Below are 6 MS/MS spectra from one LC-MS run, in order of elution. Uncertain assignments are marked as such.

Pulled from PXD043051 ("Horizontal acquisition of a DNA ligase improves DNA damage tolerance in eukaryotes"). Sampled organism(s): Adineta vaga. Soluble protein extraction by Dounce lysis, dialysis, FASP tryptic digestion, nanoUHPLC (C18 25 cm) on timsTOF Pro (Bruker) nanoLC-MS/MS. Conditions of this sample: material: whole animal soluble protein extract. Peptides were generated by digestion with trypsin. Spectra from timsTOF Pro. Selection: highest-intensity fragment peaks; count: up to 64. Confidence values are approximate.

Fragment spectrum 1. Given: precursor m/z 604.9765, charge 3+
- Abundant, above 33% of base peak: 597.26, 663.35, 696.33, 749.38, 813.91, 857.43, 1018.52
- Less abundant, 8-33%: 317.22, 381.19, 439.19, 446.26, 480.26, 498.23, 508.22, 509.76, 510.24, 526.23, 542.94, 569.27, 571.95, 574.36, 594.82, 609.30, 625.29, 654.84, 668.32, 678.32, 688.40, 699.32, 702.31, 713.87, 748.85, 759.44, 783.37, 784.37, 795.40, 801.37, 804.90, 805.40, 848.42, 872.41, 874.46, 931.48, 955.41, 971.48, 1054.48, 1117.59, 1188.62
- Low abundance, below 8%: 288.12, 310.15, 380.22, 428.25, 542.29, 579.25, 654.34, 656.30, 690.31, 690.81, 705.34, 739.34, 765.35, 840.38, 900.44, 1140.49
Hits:
1. VSEATHAATGEANKEVAK [75%]
Precursor neutral mass: 1811.908 Da
Assignments: y17^2+ 857.43; b7 696.33; y13^2+ 663.35; y16^2+ 813.91; y17^3+ 571.95; y12 1188.62; y11 1117.59; y14^2+ 713.87; y7 759.44; y6 688.40; b15^2+ 748.85; y17-H2O^2+ 848.42; y12^2+ 594.82; y4 446.26; y5 574.36; b7-H2O 678.32; y16-NH3^2+ 805.40; y16-H2O^2+ 804.90; b6 625.29; b11 1054.48; internal EATH 439.19; y3 317.22; internal ATHA 381.19; y16^3+ 542.94; y13-NH3^2+ 654.84; internal ATH 310.15; y4-H2O 428.25; y13-H2O^2+ 654.34; internal SEA 288.12; y7^2+ 380.22

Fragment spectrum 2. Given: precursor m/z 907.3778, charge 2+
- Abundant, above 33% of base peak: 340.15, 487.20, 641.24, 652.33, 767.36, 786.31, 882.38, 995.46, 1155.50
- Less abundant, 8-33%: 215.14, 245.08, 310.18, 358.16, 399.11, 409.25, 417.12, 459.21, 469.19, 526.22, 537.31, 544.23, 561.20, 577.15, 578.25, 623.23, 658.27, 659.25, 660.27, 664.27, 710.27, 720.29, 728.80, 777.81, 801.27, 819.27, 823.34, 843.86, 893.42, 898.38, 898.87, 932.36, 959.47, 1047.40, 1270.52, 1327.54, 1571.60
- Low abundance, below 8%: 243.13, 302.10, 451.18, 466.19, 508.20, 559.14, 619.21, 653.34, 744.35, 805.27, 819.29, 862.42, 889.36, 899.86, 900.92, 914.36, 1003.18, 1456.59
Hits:
1. E(me)VDEGDC(cam)LDDDQVYK [85%]
Molecular formula: C74H112N18O33S | Precursor neutral mass: 1812.741 Da
Assignments: y7 882.38; y13^2+ 786.31; y6 767.36; b3-H2O 340.15; y8 995.46; b6-H2O 641.24; b4 487.20; y9 1155.50; y5 652.33; y11 1327.54; y2 310.18; internal DEGD 417.12; b6 659.25; precursor-NH3^2+ 898.87; internal DE 245.08; y4 537.31; b4-H2O 469.19; y12^2+ 728.80; b3 358.16; y3 409.25; y10 1270.52; b7-H2O 801.27; y13 1571.60; precursor-H2O^2+ 898.38; b8 932.36; y9^2+ 578.25; a4 459.21; b5-H2O 526.22; y12-NH3^2+ 720.29; y13-NH3^2+ 777.81; a2 215.14; b9 1047.40; y11^2+ 664.27; b5 544.23; y12 1456.59; b2 243.13; b7 819.29; internal DEG 302.10; b8-H2O 914.36

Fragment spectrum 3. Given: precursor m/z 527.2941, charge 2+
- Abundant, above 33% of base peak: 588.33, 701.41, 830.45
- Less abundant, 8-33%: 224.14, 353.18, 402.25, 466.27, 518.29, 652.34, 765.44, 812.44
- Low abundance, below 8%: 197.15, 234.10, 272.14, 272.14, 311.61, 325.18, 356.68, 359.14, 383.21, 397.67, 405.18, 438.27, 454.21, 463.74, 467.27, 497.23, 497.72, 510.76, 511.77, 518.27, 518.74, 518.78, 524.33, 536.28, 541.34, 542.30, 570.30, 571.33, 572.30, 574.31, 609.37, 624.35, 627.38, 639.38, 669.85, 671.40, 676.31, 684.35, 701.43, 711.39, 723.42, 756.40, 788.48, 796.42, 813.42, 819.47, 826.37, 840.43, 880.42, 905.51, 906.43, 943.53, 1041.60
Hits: no confident match
Precursor neutral mass: 1052.574 Da

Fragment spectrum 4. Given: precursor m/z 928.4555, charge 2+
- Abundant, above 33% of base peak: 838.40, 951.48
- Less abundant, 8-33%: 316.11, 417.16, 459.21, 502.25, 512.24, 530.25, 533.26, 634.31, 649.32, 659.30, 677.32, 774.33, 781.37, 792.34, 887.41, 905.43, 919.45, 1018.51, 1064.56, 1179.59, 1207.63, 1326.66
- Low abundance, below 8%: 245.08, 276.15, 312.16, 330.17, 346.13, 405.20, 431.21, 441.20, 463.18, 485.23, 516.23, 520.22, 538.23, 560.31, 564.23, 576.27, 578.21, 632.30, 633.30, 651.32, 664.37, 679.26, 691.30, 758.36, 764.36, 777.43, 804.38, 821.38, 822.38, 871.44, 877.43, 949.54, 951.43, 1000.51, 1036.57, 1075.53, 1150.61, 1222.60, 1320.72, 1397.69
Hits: unassigned
Precursor neutral mass: 1854.896 Da

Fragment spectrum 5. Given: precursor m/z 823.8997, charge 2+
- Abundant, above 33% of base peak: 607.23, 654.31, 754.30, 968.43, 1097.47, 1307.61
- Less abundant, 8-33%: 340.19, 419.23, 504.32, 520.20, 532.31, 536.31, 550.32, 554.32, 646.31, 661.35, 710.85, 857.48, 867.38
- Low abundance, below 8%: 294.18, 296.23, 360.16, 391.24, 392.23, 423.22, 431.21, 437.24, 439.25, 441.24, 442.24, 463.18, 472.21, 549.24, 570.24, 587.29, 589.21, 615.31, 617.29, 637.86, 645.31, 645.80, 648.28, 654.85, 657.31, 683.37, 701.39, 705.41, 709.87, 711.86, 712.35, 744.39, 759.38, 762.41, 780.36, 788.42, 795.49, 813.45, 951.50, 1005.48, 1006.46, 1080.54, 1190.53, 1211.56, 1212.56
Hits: no reliable match
Precursor neutral mass: 1645.785 Da

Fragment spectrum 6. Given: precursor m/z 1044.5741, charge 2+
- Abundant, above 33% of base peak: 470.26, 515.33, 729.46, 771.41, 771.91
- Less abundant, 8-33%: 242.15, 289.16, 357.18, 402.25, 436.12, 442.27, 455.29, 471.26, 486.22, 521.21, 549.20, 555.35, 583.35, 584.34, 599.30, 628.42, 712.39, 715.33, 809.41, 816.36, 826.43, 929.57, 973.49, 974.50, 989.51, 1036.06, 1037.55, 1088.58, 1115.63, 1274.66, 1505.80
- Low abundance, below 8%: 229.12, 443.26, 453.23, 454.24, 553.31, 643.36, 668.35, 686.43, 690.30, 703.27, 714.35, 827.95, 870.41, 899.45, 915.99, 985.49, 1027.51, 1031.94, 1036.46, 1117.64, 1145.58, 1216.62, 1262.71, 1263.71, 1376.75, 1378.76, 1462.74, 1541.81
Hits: not identified
Precursor neutral mass: 2087.134 Da